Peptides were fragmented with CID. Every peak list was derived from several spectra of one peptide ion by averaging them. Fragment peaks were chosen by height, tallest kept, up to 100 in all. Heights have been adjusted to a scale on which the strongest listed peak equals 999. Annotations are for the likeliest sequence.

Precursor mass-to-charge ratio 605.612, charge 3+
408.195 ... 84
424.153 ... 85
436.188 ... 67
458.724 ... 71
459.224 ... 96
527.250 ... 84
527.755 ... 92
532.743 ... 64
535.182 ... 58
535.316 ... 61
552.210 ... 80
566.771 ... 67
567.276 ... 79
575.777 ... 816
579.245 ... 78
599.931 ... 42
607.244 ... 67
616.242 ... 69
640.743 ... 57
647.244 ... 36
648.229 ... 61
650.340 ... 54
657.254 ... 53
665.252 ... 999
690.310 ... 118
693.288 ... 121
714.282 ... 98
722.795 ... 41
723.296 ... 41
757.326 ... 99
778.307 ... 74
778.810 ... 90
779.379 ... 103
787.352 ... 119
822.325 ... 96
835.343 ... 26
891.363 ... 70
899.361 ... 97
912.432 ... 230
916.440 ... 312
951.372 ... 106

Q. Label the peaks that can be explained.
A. y4 (535.316); y5 +D (650.340); y6 +E (779.379); y7 +H (916.440); y7++ (458.724); y8++ +H (527.250); y9++ +P (575.777); y12++ +GGD (690.310); y14++ +GH (787.352); b4 (436.188); b7 +GGD (665.252); b9 +PH (899.361); b12++ +HED (640.743); b13++ +F (714.282); b14++ +Q (778.307); y9-H2O++ (566.771); b7-H2O (647.244); b7-NH3 (648.229); a4 (408.195); precursor-NH3+++ (599.931); int PHHED (616.242); y8++ 13C (527.755); y9-H2O++ 13C (567.276); b14++ 13C (778.810)

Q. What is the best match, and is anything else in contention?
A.
1. [+42.0106]-AQGHGGDPHHEDFQLK 0.99

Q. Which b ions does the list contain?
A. b4, b7, b9, b12, b13 and b14.